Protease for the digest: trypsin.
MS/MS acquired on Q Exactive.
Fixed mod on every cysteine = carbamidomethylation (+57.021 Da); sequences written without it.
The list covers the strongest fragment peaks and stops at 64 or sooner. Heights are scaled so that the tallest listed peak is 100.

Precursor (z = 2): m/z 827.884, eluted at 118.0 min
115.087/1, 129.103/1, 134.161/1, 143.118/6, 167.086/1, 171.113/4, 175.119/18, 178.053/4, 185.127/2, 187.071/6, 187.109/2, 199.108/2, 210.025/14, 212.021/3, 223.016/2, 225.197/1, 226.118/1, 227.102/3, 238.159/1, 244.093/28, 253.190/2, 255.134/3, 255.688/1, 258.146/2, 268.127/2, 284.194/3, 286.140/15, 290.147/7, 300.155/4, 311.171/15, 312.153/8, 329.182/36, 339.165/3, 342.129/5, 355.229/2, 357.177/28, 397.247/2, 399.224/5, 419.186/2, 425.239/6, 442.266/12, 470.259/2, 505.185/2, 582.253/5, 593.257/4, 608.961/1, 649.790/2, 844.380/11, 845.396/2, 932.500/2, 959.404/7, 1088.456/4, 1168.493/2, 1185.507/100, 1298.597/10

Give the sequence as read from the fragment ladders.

Precursor m/z 827.884 at 2+ works out to 1653.753 Da neutral mass.

y ladder, starting at 19.018 for water plus a proton, read from the C-terminus:
y1 175.119: +156.101 = R
y2 290.147: +115.028 = D
y3 419.186: +129.039 = E
y4 582.253: +163.067 = Y
y6 844.380: +262.127 = a gap that may be V + Y (this step gives no order)
y7 959.404: +115.024 = D
y8 1088.456: +129.052 = E
y9 1185.507: +97.051 = P
y10 1298.597: +113.090 = L/I
How far from the last y ion to MH+? 356.16 = an unread stretch

b series, N-terminal residue first, counted from a proton (1.007):
b? 187.071: +186.064 = a gap that may be W, or A + D, or E + G (this step gives no order)
b? 244.093: +57.022 = G
b? 357.177: +113.084 = L/I
b? 470.259: +113.082 = L/I

These steps get as far as [186.064]GLLPED[262.127]YEDR, leaving the gaps open. Each L may be isoleucine.

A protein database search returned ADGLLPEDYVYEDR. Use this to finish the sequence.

186.064 = AD (calculated 186.064)
262.127 = YV (calculated 262.132)
Calculated mass 1653.752 Da; observed 1653.753 Da.

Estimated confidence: 0.99
Ions assigned: 175.119 y1; 290.147 y2; 419.186 y3; 582.253 y4; 844.380 y6; 959.404 y7; 1088.456 y8; 1185.507 y9; 593.257 y9²⁺; 1298.597 y10; 649.790 y10²⁺; 187.071 b2; 244.093 b3; 357.177 b4; 470.259 b5; 1168.493 y9-NH3; 339.165 b4-H2O; 329.182 a4; 442.266 a5; 143.118 int. GL-CO; 171.113 int. GL; 199.108 int. PE-CO; 227.102 int. PE; 286.140 int. DGL; 342.129 int. PED; 399.224 int. DGLL